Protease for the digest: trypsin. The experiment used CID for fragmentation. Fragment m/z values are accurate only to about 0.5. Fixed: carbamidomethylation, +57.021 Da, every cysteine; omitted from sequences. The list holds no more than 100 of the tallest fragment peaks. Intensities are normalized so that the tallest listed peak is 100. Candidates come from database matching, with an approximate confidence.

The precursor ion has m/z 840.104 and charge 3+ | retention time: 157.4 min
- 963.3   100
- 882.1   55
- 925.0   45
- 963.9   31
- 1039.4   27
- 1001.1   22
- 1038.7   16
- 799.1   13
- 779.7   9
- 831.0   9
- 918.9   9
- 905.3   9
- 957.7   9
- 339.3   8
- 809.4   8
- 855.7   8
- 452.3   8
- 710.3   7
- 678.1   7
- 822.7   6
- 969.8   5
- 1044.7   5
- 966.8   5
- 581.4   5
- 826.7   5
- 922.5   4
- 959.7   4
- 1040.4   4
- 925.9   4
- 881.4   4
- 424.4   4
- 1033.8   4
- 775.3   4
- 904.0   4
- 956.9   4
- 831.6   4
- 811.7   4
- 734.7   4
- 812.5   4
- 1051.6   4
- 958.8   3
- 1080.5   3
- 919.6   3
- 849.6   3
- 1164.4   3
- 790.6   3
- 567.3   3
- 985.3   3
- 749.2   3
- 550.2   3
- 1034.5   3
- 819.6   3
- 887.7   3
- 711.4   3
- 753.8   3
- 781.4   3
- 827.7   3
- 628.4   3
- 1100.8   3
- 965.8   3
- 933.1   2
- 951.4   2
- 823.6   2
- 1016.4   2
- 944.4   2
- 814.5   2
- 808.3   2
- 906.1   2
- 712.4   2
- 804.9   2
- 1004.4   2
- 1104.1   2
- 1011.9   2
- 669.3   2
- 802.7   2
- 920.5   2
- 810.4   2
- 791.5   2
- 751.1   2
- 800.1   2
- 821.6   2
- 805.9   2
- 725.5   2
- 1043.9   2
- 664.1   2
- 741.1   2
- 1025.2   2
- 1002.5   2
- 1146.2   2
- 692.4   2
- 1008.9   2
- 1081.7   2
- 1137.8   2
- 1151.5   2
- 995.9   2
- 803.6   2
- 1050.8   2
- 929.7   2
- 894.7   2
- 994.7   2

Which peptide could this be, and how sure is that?
VNVAERPFIDNVLEIVEENYR (99%)

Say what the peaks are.
925.0 y15^2; 799.1 b14^2; 905.3 b16^2; 809.4 y6; 452.3 y3; 710.3 y5; 581.4 y4; 922.5 y7; 1051.6 y8; 711.4 y5 iso1; 810.4 y6 iso1